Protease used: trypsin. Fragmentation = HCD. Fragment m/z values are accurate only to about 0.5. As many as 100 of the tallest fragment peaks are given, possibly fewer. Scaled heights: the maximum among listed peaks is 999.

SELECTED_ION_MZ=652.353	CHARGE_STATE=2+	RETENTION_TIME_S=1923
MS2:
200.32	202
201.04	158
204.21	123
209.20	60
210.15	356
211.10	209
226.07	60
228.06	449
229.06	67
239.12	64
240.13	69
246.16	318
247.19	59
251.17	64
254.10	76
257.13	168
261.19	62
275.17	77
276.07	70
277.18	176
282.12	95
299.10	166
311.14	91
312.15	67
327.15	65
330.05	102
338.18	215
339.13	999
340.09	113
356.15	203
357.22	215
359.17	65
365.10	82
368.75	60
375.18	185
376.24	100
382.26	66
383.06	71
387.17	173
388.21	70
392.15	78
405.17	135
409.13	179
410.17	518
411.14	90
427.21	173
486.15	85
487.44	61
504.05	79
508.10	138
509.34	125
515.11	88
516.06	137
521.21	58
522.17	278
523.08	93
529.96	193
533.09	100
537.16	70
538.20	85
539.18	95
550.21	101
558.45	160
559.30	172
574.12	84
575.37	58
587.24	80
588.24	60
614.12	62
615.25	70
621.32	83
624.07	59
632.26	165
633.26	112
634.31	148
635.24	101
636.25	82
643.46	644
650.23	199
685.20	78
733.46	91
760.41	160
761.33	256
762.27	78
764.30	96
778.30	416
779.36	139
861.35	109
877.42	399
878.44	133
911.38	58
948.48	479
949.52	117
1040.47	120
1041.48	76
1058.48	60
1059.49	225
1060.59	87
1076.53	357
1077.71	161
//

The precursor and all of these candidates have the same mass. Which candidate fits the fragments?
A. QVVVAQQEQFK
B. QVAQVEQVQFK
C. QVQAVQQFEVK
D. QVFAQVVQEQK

C fits best. b and y ions matched in the spectrum: 7 for A, 9 for B, 14 for C and 7 for D.

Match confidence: 99%
Fragment annotation: 210.15 b2-H2O, 228.06 b2, 246.16 y2, 338.18 b3-H2O, 339.13 b3-NH3, 356.15 b3, 375.18 y3, 409.13 b4-H2O, 410.17 b4-NH3, 411.14 b4-NH3 isotope, 427.21 b4, 522.17 y4, 523.08 y4 isotope, 632.26 y5-H2O, 643.46 p-H2O++, 650.23 y5, 761.33 y6-NH3, 762.27 y6-NH3 isotope, 764.30 b7-H2O, 778.30 y6, 779.36 y6 isotope, 877.42 y7, 878.44 y7 isotope, 911.38 b8-H2O, 948.48 y8, 949.52 y8 isotope, 1040.47 b9-H2O, 1059.49 y9-NH3, 1060.59 y9-NH3 isotope, 1076.53 y9, 1077.71 y9 isotope